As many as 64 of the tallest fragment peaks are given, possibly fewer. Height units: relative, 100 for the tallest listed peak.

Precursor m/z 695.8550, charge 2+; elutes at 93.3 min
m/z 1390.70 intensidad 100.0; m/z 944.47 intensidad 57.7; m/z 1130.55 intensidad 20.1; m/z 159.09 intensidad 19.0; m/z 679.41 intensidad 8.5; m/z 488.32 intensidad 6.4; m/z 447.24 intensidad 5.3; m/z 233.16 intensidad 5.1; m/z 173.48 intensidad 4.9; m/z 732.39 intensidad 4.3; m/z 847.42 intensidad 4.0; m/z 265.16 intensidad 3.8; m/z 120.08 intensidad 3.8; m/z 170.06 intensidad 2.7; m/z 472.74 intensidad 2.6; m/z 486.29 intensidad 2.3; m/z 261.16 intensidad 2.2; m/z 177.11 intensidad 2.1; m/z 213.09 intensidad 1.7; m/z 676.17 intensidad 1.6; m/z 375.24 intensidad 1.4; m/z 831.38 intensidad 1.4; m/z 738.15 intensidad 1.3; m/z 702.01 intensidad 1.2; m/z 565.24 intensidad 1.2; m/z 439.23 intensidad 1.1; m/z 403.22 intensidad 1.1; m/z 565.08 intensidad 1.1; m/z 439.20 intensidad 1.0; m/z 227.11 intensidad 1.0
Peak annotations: 488.32 is y4 | 732.39 is y6 | 847.42 is y7 | 944.47 is y8 | 472.74 is y8²⁺ | 1130.55 is y9 | 261.16 is b2 | 447.24 is b3 | 233.16 is a2 | 1390.70 is p | 213.09 is int(PD) | 120.08 is immonium F | 159.09 is immonium W
Proposed peptide: FLWPDEDSRLL (confidence 0.99)
Modified residues: none
Formula: C65H95N15O19
Theoretical neutral mass: 1389.6929 Da
Share of listed intensity explained: 86%
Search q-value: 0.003
Protein: Equilibrative nucleoside transporter 2 (SLC29A2, Q14542)
Position in protein: 351-361
Protein's organism: Homo sapiens
Observed mass: 1389.695 Da
Order not shown by the fragments: F1-L2, E6-D7, S8-L11

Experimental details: Taxonomy: Homo sapiens. The sample: run type: fraction series; strain: SK-N-MC expressing HLA-A*02:01; material: cells; health: Ewing sarcoma; treatment: untreated; extract: HLA class I peptides (bb7.2 immunoprecipitation); fraction: 8. Keep in mind that nobody digested this sample with a protease before measuring it. Run on Orbitrap Fusion.